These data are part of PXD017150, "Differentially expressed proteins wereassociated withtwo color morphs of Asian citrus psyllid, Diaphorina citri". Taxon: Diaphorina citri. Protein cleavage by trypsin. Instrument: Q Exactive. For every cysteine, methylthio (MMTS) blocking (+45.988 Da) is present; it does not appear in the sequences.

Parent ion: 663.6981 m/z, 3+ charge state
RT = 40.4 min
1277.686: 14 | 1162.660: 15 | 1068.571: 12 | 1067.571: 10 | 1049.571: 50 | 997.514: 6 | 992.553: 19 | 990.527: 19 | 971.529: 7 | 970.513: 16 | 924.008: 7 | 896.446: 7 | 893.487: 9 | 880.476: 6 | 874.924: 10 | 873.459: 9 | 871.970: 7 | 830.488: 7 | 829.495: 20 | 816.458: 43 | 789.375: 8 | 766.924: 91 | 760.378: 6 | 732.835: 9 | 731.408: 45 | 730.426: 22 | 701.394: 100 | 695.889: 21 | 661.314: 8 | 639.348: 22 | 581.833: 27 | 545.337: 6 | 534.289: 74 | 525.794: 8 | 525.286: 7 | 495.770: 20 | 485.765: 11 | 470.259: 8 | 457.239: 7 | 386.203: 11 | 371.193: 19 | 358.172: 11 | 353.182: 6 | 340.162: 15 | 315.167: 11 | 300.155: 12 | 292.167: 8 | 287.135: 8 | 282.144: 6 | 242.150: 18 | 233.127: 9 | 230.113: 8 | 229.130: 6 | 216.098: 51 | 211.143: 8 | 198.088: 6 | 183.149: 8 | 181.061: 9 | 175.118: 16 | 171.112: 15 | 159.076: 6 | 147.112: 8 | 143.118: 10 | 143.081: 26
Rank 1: AASQVAALDIGYKPGTSAIR
Reliability: 99%
Molecular formula: C87H145N25O28
Calculated mass: 1988.0691 Da
Error: +1.7 ppm
Explained intensity: 68%
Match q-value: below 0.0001
Order taken from the database: P14-I19
Matched peaks: 143.081 -> b2 | 143.118 -> internal VA-CO | 159.076 -> internal AS | 171.112 -> internal VA | 175.118 -> y1 | 198.088 -> internal SQ-H2O | 216.098 -> internal SQ | 230.113 -> b3 | 242.150 -> internal VAA | 287.135 -> internal ASQ | 292.167 -> internal YK | 300.155 -> internal ALD | 315.167 -> internal SQV | 340.162 -> b4-H2O | 358.172 -> b4 | 371.193 -> internal AALD | 386.203 -> internal ASQV | 457.239 -> b5 | 525.286 -> y10++ | 581.833 -> y11++ | 639.348 -> y12++ | 695.889 -> y13++ | 701.394 -> y7 | 731.408 -> y14++ | 766.924 -> y15++ | 816.458 -> y16++ | 829.495 -> y8 | 871.970 -> y17-NH3++ | 880.476 -> y17++ | 924.008 -> y18++ | 992.553 -> y9 | 1049.571 -> y10 | 1162.660 -> y11 | 1277.686 -> y12